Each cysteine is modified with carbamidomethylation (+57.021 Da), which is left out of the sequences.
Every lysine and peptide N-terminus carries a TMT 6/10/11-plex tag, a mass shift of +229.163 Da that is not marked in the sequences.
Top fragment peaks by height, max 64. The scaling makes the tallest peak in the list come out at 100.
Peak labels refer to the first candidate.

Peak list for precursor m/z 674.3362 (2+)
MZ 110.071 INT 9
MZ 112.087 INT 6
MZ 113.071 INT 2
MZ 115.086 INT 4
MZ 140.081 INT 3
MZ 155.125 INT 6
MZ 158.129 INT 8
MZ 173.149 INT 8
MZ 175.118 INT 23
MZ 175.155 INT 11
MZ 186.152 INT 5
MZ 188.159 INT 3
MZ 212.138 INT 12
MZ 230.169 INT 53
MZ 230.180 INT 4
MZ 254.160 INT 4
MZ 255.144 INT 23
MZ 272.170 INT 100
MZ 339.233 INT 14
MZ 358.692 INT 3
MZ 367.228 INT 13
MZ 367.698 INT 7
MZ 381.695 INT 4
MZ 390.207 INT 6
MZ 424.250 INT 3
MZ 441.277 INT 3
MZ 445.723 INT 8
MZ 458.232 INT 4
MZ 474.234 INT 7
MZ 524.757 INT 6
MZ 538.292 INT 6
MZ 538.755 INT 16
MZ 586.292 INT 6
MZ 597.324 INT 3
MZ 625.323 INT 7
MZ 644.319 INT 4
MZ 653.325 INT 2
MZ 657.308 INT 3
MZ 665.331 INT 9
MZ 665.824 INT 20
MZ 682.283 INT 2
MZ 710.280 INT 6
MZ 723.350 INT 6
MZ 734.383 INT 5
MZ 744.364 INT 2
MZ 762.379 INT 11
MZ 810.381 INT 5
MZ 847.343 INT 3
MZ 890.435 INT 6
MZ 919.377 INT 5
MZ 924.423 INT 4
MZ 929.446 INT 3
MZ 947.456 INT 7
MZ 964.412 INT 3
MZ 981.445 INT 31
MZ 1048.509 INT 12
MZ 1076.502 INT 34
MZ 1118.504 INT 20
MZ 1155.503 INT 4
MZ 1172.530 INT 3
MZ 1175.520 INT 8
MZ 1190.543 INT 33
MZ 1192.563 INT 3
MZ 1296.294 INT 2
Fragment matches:
175.118  y1 +R
272.170  y2 +P
458.232  y4 +GE
586.292  y5 +Q
723.350  y6 +H
810.381  y7 +S
924.423  y8 +N
981.445  y9 +G
367.228  b1 +H
424.250  b2 +G
538.292  b3 +N
625.323  b4 +S
762.379  b5 +H
381.695  b5 2+
890.435  b6 +Q
445.723  b6 2+
947.456  b7 +G
474.234  b7 2+
1076.502  b8 +E
538.755  b8 2+
254.160  y2-H2O
255.144  y2-NH3
964.412  y9-NH3
744.364  b5-H2O
929.446  b7-H2O
339.233  a1
597.324  a4
734.383  a5
1048.509  a8
665.331  precursor-H2O 2+
665.824  precursor-NH3 2+
110.071  Imm-H
112.087  Imm-R-NH3
230.169  tag ion
Interpretation: HGNSHQGEPR
Reliability: 0.99
Modifications: only the fixed ones
Elemental formula: C52[13C]4H87N20[15N]O18
Calculated mass: 1346.6642 Da
Precursor error: -4.7 ppm
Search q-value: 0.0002
Protein's organism: Homo sapiens
Measured neutral mass: 1346.658 Da
Order taken from the database: none

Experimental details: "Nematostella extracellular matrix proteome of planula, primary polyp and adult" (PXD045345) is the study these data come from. Organism: Nematostella vectensis. Sample conditions: material: decellularized mesoglea (extracellular matrix). Protease used: trypsin. Spectrometer: Q Exactive.